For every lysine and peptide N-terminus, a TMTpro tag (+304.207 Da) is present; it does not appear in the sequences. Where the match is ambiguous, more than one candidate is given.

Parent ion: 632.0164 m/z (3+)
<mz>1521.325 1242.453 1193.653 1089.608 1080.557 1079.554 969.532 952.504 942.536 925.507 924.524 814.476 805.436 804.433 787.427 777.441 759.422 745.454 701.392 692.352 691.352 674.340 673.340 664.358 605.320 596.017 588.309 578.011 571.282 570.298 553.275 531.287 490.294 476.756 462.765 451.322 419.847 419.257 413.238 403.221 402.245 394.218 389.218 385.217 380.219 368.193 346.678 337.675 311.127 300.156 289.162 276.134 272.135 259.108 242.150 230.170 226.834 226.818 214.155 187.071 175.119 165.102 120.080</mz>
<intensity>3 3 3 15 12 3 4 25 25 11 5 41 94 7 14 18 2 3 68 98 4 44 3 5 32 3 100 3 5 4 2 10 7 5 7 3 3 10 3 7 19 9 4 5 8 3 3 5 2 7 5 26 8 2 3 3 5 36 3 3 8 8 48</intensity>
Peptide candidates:
1) NADSIFQLLGELNR (confidence 99%)
Elemental formula: C77[13C]7H137N21[15N]2O26; Intensity explained: 85%; Backbone bonds with an ion: 13 of 13; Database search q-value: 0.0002; Neutral mass: 1893.027 Da
Matched peaks: 175.119 y1, 289.162 y2, 402.245 y3, 531.287 y4, 588.309 y5, 701.392 y6, 814.476 y7, 942.536 y8, 1089.608 y9, 419.257 b1, 490.294 b2, 605.320 b3, 692.352 b4, 805.436 b5, 952.504 b6, 1080.557 b7, 1193.653 b8, 272.135 y2-NH3, 385.217 y3-NH3, 570.298 y5-H2O, 571.282 y5-NH3, 924.524 y8-H2O, 925.507 y8-NH3, 462.765 y8-H2O^2+, 674.340 b4-H2O, 787.427 b5-H2O, 664.358 a4, 777.441 a5, 187.071 internal-AD, 214.155 internal-QL-CO, 242.150 internal-QL, 276.134 internal-FQ, 300.156 internal-LGE, 389.218 internal-IFQ, 413.238 internal-LLGE, 120.080 imm. F

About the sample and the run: Proteolytic enzyme: trypsin. Instrument | Orbitrap Fusion Lumos.